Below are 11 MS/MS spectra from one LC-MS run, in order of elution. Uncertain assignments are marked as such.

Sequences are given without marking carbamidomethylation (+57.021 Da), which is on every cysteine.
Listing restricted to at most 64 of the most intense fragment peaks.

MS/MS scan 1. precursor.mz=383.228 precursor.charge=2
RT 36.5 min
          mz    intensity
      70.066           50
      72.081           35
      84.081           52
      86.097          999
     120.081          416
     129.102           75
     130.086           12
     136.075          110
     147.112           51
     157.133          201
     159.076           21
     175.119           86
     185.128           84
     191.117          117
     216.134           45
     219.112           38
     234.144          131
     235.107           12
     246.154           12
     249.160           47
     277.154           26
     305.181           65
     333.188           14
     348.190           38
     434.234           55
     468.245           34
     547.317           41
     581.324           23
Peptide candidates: {"LALYASK": "99%"}
Chemical formula: C36H60N8O10
Calculated mass: 764.4432 Da
Share of listed intensity explained: 70%
Peak labels: 86.097 [immonium L/I]; 157.133 [a2]; 234.144 [y2]; 136.075 [immonium Y]; 185.128 [b2]; 129.102 [y1-H2O]; 305.181 [y3]; 84.081 [immonium K-NH3]; 147.112 [y1]; 249.160 [LY-CO internal]; 216.134 [y2-H2O]; 348.190 [ALY internal]; 468.245 [y4]; 277.154 [LY internal]; 581.324 [y5]; 159.076 [AS internal]; 235.107 [YA internal]; 130.086 [y1-NH3]

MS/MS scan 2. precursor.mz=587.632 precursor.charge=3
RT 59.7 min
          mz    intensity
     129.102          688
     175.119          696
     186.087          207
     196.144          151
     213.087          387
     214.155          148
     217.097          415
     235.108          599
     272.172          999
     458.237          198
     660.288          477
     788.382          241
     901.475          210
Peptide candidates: {"FDENAAVILKSDGEPR": "90%"}
Chemical formula: C76H121N21O27
Calculated mass: 1759.8741 Da
Share of listed intensity explained: 67%
Peak labels: 272.172 [y2]; 175.119 [y1]; 235.108 [a2]; 660.288 [y6]; 788.382 [y7]; 901.475 [y8]; 186.087 [NA internal]; 458.237 [y4]

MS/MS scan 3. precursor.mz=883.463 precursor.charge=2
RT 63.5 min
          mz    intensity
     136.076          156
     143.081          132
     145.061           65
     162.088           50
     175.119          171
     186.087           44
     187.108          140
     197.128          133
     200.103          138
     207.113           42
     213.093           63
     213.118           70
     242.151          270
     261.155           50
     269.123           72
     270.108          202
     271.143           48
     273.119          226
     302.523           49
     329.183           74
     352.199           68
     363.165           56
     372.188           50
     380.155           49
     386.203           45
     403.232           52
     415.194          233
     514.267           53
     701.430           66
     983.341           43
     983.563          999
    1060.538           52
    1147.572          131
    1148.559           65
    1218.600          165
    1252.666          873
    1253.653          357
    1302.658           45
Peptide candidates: {"AAVSGQPGDPNASAAALLR": "90%"}
Chemical formula: C74H124N24O26
Calculated mass: 1764.9119 Da
Share of listed intensity explained: 61%
Peak labels: 983.563 [y10]; 1252.666 [y13]; 242.151 [b3]; 273.119 [SGQ internal]; 270.108 [PGD internal]; 175.119 [y1]; 187.108 [VS internal]; 143.081 [b2]; 329.183 [b4]; 701.430 [y7]; 145.061 [SG internal]; 514.267 [b6]; 372.188 [VSGQ internal]; 386.203 [b5]; 186.087 [GQ internal]

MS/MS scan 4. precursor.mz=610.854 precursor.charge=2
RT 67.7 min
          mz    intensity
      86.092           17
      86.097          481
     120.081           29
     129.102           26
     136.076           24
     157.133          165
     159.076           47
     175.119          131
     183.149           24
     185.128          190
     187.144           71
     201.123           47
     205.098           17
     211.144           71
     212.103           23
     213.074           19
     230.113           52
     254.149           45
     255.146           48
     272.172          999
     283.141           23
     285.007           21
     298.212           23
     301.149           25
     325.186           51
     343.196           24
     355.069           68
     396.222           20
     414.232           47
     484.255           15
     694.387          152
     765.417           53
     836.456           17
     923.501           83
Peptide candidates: {"ALISAAPIPDPR": "99%"}
Chemical formula: C55H93N15O16
Calculated mass: 1219.6925 Da
Share of listed intensity explained: 84%
Peak labels: 272.172 [y2]; 86.097 [immonium L/I]; 185.128 [b2]; 157.133 [a2]; 694.387 [y6]; 175.119 [y1]; 923.501 [y9]; 211.144 [PI internal]; 765.417 [y7]; 230.113 [SAA internal]; 255.146 [y2-NH3]; 159.076 [SA internal]; 201.123 [IS internal]; 343.196 [ISAA internal]; 183.149 [PI-CO internal]; 212.103 [SAA-H2O internal]; 298.212 [b3]; 836.456 [y8]; 484.255 [y4]

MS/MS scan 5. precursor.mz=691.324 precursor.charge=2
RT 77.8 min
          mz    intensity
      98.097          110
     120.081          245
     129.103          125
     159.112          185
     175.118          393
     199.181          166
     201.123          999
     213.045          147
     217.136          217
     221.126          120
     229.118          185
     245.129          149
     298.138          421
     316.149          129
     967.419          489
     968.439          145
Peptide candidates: {"DLSVSESTWAMR": "90%"}
Chemical formula: C58H92N16O21S
Calculated mass: 1380.6344 Da
Share of listed intensity explained: 62%
Peak labels: 201.123 [a2]; 967.419 [y8]; 298.138 [b3-H2O]; 175.118 [y1]; 229.118 [b2]; 316.149 [b3]

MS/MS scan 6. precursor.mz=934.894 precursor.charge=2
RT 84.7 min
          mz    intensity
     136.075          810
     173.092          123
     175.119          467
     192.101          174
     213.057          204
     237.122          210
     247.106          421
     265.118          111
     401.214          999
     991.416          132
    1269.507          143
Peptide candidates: {"YTATYYDASMWDPER": "90%"}
Chemical formula: C84H113N19O28S
Calculated mass: 1867.7723 Da
Share of listed intensity explained: 87%
Peak labels: 401.214 [y3]; 136.075 [immonium Y]; 175.119 [y1]; 247.106 [b2-H2O]; 237.122 [a2]; 1269.507 [y10]; 173.092 [TA internal]; 265.118 [b2]

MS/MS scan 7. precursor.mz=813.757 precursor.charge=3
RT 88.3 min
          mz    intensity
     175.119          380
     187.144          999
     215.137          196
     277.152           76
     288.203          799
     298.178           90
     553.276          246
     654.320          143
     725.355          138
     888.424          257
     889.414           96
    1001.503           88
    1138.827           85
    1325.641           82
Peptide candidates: {"TITLGSGAVHETSALIYATGSAYR": "90%"}
Chemical formula: C107H171N29O36
Calculated mass: 2438.2442 Da
Share of listed intensity explained: 71%
Peak labels: 187.144 [a2]; 175.119 [y1]; 888.424 [y8]; 553.276 [y5]; 215.137 [b2]; 654.320 [y6]; 725.355 [y7]; 298.178 [b3-H2O]; 1001.503 [y9]; 277.152 [IY internal]

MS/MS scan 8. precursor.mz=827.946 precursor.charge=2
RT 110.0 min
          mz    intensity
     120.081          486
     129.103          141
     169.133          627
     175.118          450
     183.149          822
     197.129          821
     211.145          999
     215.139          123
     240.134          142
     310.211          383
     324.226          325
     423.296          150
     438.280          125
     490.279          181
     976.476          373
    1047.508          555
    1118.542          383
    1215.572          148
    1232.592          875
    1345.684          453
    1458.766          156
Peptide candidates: {"VPLLNAAEEVELAMR": "99%"}
Chemical formula: C72H123N19O23S
Calculated mass: 1653.8760 Da
Share of listed intensity explained: 88%
Peak labels: 211.145 [PL internal]; 1232.592 [y11]; 183.149 [PL-CO internal]; 197.129 [b2]; 169.133 [a2]; 1047.508 [y9]; 1345.684 [y12]; 175.118 [y1]; 1118.542 [y10]; 310.211 [b3]; 976.476 [y8]; 324.226 [PLL internal]; 490.279 [y4]; 1458.766 [y13]; 423.296 [b4]; 1215.572 [y11-NH3]

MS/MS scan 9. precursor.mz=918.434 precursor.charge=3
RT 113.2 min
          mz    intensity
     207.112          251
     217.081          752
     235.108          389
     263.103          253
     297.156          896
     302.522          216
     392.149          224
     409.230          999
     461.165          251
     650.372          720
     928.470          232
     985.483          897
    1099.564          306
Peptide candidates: {"TDFDEFSFLPAQAADIGYDGALPHR": "60%", "another sequence or form": "40%"}
Peak labels: 409.230 [y3]; 985.483 [y9]; 297.156 [PAQ internal]; 217.081 [b2]; 650.372 [y6]; 235.108 [FS internal]; 263.103 [DF internal]; 207.112 [FS-CO internal]; 461.165 [b4-H2O]; 928.470 [y8]

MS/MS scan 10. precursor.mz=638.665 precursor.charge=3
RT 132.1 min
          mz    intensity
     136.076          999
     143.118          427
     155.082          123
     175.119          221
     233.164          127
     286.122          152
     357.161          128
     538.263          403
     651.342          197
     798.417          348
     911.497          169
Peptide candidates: {"GIYEAPGMALLFIAYER": "90%"}
Chemical formula: C90H136N20O24S
Calculated mass: 1912.9757 Da
Share of listed intensity explained: 96%
Peak labels: 136.076 [immonium Y]; 143.118 [a2]; 538.263 [y4]; 798.417 [y6]; 175.119 [y1]; 651.342 [y5]; 911.497 [y7]; 286.122 [PGM internal]; 357.161 [APGM internal]; 155.082 [PG internal]

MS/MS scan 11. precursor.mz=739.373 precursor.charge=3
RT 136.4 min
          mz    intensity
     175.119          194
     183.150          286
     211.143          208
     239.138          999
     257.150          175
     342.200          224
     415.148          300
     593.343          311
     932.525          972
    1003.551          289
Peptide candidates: {"[Acetyl]-TLIDSNPDSDLAPLEFAVTR": "90%"}
Chemical formula: C97H154N24O35
Calculated mass: 2215.1008 Da
Share of listed intensity explained: 100%
Peak labels: 239.138 [b2-H2O]; 932.525 [y8]; 593.343 [y5]; 415.148 [PDSD internal]; 1003.551 [y9]; 183.150 [PL-CO internal]; 342.200 [LID internal]; 211.143 [PL internal]; 175.119 [y1]; 257.150 [b2]

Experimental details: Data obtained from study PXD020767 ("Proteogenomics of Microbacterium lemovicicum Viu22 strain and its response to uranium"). Sample: Microbacterium sp. LEw-1055. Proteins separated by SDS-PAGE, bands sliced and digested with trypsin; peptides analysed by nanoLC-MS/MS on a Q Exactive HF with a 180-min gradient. Digestion of the proteins employed trypsin. The data come from Q Exactive HF.